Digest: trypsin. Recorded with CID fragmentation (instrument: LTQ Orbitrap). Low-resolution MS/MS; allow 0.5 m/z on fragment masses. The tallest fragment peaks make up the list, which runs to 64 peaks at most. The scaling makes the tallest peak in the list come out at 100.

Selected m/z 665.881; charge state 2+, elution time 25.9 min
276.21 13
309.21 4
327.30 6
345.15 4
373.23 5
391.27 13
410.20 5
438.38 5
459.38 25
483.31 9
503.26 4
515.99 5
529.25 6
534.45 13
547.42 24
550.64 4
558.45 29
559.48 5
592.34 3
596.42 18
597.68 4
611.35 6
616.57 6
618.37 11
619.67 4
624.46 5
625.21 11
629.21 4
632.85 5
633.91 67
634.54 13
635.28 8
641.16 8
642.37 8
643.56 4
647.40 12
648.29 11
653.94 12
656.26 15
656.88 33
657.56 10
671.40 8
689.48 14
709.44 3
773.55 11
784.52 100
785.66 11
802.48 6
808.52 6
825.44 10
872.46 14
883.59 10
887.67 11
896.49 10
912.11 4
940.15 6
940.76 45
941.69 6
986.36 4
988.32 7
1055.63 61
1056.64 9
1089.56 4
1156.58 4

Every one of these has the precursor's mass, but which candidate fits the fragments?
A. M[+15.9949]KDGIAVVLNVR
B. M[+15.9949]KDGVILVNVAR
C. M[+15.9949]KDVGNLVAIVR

The answer is M[+15.9949]KDGVILVNVAR, option B. Matched b and y ions: 8 for A, 16 for B and 9 for C.

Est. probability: 99%
Peak identities: 784.52 is y7; 1055.63 is y10; 940.76 is y9; 656.88 is precursor-H2O++; 558.45 is y5; 459.38 is y4; 547.42 is b5; 872.46 is b8; 391.27 is b3; 276.21 is b2; 785.66 is y7 iso1; 773.55 is b7; 883.59 is y8; 1056.64 is y10 iso1; 327.30 is y3-H2O; 941.69 is y9 iso1; 529.25 is b5-H2O; 373.23 is b3-H2O; 559.48 is y5 iso1